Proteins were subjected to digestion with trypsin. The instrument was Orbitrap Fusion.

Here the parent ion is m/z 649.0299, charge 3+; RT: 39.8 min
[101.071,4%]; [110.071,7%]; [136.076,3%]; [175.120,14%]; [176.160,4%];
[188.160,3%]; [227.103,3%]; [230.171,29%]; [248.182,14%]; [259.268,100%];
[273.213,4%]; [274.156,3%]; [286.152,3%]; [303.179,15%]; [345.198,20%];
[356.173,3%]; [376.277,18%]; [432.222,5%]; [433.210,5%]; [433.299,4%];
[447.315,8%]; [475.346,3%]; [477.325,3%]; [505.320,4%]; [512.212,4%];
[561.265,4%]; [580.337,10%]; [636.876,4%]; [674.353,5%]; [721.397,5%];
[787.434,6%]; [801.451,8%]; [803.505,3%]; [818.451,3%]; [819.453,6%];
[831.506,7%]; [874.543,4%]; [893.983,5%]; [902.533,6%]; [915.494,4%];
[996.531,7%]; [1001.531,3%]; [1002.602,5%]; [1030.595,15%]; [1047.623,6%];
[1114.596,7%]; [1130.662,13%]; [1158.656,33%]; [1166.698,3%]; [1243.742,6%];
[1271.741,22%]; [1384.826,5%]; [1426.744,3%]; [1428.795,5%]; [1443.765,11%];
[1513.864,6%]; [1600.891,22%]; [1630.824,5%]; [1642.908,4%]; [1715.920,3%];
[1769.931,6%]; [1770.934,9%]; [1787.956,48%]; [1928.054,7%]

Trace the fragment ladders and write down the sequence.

Precursor m/z = 649.0299, charge = 3+, neutral mass = 1944.068 Da.

y ladder, read from the C-terminal end, beginning with water plus a proton (19.018):
y1 175.120: +156.102 = R
y2 303.179: +128.059 = Q
y3 432.222: +129.043 = E
y4 561.265: +129.043 = E
y5 674.353: +113.088 = L/I
y6 787.434: +113.081 = L/I
y7 915.494: +128.060 = Q
y9 1114.596: +199.102 = a gap, perhaps A + Q
y11 1600.891: +486.295 = a gap, perhaps E + K(+229.16)
Gap between the last y ion and the whole peptide (MH+): 344.18 = tentatively D, after taking off the terminal +229.16

b ladder from the N-terminus, baseline proton = 1.007:
b1 345.198: +344.191 = tentatively D, after taking off the terminal +229.16
b3 831.506: +486.308 = a gap, perhaps E + K(+229.16)
b4 902.533: +71.027 = A
b5 1030.595: +128.062 = Q
b6 1158.656: +128.061 = Q
b7 1271.741: +113.085 = L/I
b8 1384.826: +113.085 = L/I
b9 1513.864: +129.038 = E
b10 1642.908: +129.044 = E
What remains between the final b ion and the whole peptide (MH+, less water)? 284.16 = a gap, perhaps Q + R

So far the sequence reads (344.191 Da)(486.308 Da)AQQLLEEQR, with masses in place of the unread parts. L stands for leucine or isoleucine, which have the same mass.

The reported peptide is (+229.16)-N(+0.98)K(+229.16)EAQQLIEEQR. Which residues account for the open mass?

(+229.16)-N(+0.98) weighs 344.190, for the gap of 344.191.
K(+229.16)E weighs 486.300, for the gap of 486.308.
Whole peptide: calculated 1944.068 Da, measured 1944.068.

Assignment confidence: 99%
Peak assignments: 175.120 (y1) | 303.179 (y2) | 432.222 (y3) | 561.265 (y4) | 674.353 (y5) | 787.434 (y6) | 915.494 (y7) | 1114.596 (y9) | 1600.891 (y11) | 345.198 (b1) | 831.506 (b3) | 902.533 (b4) | 1030.595 (b5) | 1158.656 (b6) | 1271.741 (b7) | 1384.826 (b8) | 1513.864 (b9) | 1642.908 (b10) | 286.152 (y2-NH3) | 803.505 (a3) | 874.543 (a4) | 1002.602 (a5) | 1130.662 (a6) | 1243.742 (a7) | 101.071 (Imm-Q) | 230.171 (intact tag)